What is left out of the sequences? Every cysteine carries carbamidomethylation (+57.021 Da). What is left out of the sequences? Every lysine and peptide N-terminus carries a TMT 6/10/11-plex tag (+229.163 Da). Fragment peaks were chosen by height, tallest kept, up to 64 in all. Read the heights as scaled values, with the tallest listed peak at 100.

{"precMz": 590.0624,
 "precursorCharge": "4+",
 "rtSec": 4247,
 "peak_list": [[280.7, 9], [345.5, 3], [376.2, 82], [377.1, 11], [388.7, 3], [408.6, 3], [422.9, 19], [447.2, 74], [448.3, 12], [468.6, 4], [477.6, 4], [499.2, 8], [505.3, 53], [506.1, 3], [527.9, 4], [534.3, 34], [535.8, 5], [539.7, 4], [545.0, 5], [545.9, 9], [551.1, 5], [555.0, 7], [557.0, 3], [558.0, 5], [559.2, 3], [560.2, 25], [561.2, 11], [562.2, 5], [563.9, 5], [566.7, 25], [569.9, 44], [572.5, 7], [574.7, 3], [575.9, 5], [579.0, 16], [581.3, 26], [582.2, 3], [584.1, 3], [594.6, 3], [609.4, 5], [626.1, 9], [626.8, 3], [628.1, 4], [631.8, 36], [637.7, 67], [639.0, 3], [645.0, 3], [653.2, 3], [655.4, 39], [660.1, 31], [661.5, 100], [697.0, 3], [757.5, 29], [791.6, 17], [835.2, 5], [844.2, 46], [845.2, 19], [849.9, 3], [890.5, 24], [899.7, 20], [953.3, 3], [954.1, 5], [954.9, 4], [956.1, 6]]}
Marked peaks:
* 376.2 = y1
* 447.2 = y2
* 560.2 = y3
* 280.7 = y3^2
* 660.1 = b4
* 844.2 = b6
* 422.9 = b6^2
* 791.6 = b12^2
* 899.7 = b14^2
* 890.5 = b14-H2O^2
* 757.5 = y11^2 or b5
* 377.1 = y1+i
* 448.3 = y2+i
* 561.2 = y3+i
* 845.2 = b6+i
Sequence: LSTEPSPEFSNYSEIAK (prob. 99%)
Chemical formula: C100[13C]8H167N21[15N]2O35
Calculated monoisotopic mass: 2356.2204 Da
Precursor mass error: +0.0 ppm
Explained intensity: 41%
Backbone bonds with an ion: 6 of 16
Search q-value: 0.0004
Species: Mus musculus
Observed mass: 2356.220 Da
Order not shown by the fragments: L1-E4, P5-S6, P7-Y12, S13-E14

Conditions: This sample is of Mus musculus origin. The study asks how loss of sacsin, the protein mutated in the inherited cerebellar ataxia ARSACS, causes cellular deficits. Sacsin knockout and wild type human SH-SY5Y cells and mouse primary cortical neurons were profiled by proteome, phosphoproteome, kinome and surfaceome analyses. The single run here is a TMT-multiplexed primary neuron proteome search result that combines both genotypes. The digestion used trypsin. The experiment used CID for fragmentation. Fragment masses are of low resolution, good to about 0.5 m/z.